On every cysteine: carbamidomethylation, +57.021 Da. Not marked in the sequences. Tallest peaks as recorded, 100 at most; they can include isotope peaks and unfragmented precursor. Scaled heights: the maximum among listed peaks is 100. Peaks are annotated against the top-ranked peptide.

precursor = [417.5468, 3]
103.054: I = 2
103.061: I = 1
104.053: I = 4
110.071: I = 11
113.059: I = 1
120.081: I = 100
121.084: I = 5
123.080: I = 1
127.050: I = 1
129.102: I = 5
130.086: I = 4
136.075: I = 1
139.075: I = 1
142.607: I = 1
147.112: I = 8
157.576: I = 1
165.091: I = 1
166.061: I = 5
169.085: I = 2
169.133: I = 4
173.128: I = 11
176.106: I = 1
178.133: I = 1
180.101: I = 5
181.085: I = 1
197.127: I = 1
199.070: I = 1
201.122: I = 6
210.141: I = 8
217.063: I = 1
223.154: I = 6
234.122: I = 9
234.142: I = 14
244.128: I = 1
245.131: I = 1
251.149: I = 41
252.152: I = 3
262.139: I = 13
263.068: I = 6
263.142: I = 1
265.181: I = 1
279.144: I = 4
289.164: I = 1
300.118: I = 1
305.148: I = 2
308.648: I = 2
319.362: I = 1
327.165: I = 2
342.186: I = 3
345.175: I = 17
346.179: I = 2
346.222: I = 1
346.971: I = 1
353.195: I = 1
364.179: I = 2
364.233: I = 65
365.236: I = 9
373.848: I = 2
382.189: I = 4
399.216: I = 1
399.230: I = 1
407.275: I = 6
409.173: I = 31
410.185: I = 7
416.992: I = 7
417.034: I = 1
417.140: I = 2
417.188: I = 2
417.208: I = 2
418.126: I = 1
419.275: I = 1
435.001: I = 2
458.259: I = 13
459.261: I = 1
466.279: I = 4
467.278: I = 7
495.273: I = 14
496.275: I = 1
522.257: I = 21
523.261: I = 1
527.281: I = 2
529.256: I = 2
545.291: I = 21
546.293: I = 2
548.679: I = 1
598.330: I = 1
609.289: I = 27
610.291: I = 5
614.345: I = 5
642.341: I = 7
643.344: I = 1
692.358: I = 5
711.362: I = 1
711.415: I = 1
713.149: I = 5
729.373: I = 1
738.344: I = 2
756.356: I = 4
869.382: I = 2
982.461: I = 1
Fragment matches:
120.08 → imm. F
364.23 → b3
251.15 → b2
409.17 → y3
609.29 → y5
545.29 → y5-CH4SO
522.26 → y4
345.18 → y3-CH4SO
495.27 → b4
262.14 → y2
458.26 → y4-CH4SO
110.07 → imm. H
173.13 → int SL-CO
365.24 → b3 M+1
147.11 → y1
467.28 → a4
642.34 → b5
223.15 → a2
201.12 → int SL
263.07 → int M[Oxidation]D
129.10 → y1-H2O
692.36 → y6-CH4SO
610.29 → y5 M+1
614.35 → a5
121.08 → imm. F M+1
104.05 → imm. M
756.36 → y6
130.09 → y1-NH3
382.19 → int HLM
252.15 → b2 M+1
869.38 → y7-H2O
529.26 → int HLMF
738.34 → y6-H2O
546.29 → y5-CH4SO M+1
346.18 → y3-CH4SO M+1
305.15 → y5 2+
711.36 → b6-H2O
346.22 → b3-H2O
523.26 → y4 M+1
982.46 → y8-H2O
496.28 → b4 M+1
729.37 → b6
263.14 → y2 M+1
459.26 → y4-CH4SO M+1
643.34 → b5 M+1
244.13 → y2-H2O
245.13 → int LM
Putative IDs: {"LHLMFSLM[Oxidation]DK": 0.99}
Formula: C56H91N13O15S2
Theoretical neutral mass: 1249.6199 Da
Error: -1.1 ppm
Backbone bonds with an ion: 8 of 9
From protein: Cullin-5 (CUL5, Q93034)
Residues: 293-302
Order not fixed by the main ion series: L1-H2

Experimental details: The sample derives from Homo sapiens. The sample: strain: HEK293; material: cells; method: SILAC labelling; fraction: 10. The protease used was trypsin. Fragmentation by HCD.